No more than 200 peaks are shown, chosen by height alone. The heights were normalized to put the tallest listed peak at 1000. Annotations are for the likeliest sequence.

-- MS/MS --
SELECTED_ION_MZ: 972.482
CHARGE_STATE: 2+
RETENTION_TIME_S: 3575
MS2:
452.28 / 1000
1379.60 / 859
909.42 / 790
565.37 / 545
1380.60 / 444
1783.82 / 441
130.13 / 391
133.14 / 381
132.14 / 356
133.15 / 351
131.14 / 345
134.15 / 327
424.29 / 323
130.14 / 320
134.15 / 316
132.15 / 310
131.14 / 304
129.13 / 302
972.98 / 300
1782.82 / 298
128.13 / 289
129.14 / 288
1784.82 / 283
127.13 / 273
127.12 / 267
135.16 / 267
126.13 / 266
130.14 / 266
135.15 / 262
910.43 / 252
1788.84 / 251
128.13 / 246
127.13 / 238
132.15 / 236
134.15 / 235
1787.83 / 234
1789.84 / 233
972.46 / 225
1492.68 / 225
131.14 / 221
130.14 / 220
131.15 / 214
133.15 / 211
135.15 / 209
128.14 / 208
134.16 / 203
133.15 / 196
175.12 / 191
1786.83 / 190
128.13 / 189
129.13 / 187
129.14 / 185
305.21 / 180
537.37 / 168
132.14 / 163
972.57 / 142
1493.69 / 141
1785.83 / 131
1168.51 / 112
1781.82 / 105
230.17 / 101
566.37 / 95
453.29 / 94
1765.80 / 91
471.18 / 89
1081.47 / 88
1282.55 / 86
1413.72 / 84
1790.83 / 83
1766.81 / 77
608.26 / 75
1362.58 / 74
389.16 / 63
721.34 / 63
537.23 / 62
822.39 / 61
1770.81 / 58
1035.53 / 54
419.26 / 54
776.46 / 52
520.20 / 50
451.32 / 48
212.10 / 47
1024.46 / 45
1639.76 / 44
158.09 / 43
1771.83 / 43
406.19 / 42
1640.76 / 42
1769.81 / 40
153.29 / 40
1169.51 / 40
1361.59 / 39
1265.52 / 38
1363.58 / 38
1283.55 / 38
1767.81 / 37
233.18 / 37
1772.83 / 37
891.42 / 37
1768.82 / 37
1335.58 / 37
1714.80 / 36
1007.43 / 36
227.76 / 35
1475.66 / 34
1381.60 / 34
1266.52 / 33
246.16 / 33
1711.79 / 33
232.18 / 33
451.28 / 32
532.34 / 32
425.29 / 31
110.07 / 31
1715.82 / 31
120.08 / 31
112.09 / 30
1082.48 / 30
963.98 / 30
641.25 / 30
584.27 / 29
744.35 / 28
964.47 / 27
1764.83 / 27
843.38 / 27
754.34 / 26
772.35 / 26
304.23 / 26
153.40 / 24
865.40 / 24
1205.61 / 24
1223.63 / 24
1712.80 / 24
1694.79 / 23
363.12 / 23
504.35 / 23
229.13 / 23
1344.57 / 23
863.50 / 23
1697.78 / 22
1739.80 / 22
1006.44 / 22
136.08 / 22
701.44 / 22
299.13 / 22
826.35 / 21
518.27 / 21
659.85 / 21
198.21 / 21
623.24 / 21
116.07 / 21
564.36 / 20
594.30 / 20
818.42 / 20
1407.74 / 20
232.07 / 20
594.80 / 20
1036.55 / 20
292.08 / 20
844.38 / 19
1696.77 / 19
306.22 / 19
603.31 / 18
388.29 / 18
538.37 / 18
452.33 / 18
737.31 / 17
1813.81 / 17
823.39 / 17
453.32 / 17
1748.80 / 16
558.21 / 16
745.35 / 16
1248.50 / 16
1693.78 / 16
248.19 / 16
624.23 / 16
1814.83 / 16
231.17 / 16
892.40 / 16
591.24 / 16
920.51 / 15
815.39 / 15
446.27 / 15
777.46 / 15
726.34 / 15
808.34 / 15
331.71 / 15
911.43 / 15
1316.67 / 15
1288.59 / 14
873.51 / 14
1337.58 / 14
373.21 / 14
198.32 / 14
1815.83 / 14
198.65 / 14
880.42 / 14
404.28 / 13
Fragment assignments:
175.12 y1+ +R
246.16 y2+ +A
406.19 y3+ +C[Carbamidomethyl]
537.23 y4+ +M
608.26 y5+ +A
721.34 y6+ +L
822.39 y7+ +T
909.42 y8+ +S
1024.46 y9+ +D
1081.47 y10+ +G
1168.51 y11+ +S
1282.55 y12+ +N
1379.60 y13+ +P
1492.68 y14+ +L
452.28 b1+ +[TMTpro]-F
565.37 b2+ +L
776.46 b4+ +PN
863.50 b5+ +S
920.51 b6+ +G
1035.53 b7+ +D
1223.63 b9+ +ST
1407.74 b11+ +LA
158.09 y1-NH3+
229.13 y2-NH3+
389.16 y3-NH3+
520.20 y4-NH3+
591.24 y5-NH3+
891.42 y8-H2O+
892.40 y8-NH3+
1006.44 y9-H2O+
1007.43 y9-NH3+
1265.52 y12-NH3+
1361.59 y13-H2O+
1362.58 y13-NH3+
1475.66 y14-NH3+
1205.61 b9-H2O+
424.29 a1+
537.37 a2+
963.98 precursor-NH3++
212.10 internal-PN
232.07 internal-C[Carbamidomethyl]A
292.08 internal-MC[Carbamidomethyl]
299.13 internal-PNS
363.12 internal-AMC[Carbamidomethyl]
373.21 internal-STLA
471.18 internal-PNSGD
558.21 internal-PNSGDS
112.09 imm(R-NH3)
120.08 imm(F)
305.21 tag ion
126.13 tag reporter
127.12 tag reporter
127.13 tag reporter
127.13 tag reporter
128.13 tag reporter
128.13 tag reporter
128.13 tag reporter
128.14 tag reporter
129.13 tag reporter
129.13 tag reporter
129.14 tag reporter
129.14 tag reporter
130.13 tag reporter
130.14 tag reporter
130.14 tag reporter
130.14 tag reporter
131.14 tag reporter
131.14 tag reporter
131.14 tag reporter
131.15 tag reporter
132.14 tag reporter
132.14 tag reporter
132.15 tag reporter
132.15 tag reporter
133.14 tag reporter
133.15 tag reporter
133.15 tag reporter
133.15 tag reporter
134.15 tag reporter
134.15 tag reporter
134.15 tag reporter
134.16 tag reporter
135.15 tag reporter
135.15 tag reporter
135.16 tag reporter
306.22 tag ion isotope
425.29 a1+ isotope
453.29 b1+ isotope
538.37 a2+ isotope
566.37 b2+ isotope
777.46 b4+ isotope
910.43 y8+ isotope
911.43 y8+ 2nd isotope
964.47 precursor-NH3++ isotope
1082.48 y10+ isotope
1169.51 y11+ isotope
1266.52 y12-NH3+ isotope
1283.55 y12+ isotope
1363.58 y13-NH3+ isotope
1380.60 y13+ isotope
1381.60 y13+ 2nd isotope
1493.69 y14+ isotope
Plausible peptides:
1. [TMTpro]-FLPNSGDSTLAMC[Carbamidomethyl]AR - 99%
PTMs: a TMTpro tag on the N-terminus and carbamidomethylation on C13
Formula: C76[13C]7H135N21[15N]2O26S2
Intensity explained: 76%
Bond coverage: 14 of 14
Source protein: DDB1- and CUL4-associated factor 8 (DCAF8, Q5TAQ9)
Organism: Homo sapiens
Residues the ladder does not order: none

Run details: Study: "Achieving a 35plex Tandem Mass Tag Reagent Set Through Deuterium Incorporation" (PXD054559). The material is from Homo sapiens. The sample: material: cells. The proteins underwent trypsin digestion. The method of fragmentation was HCD.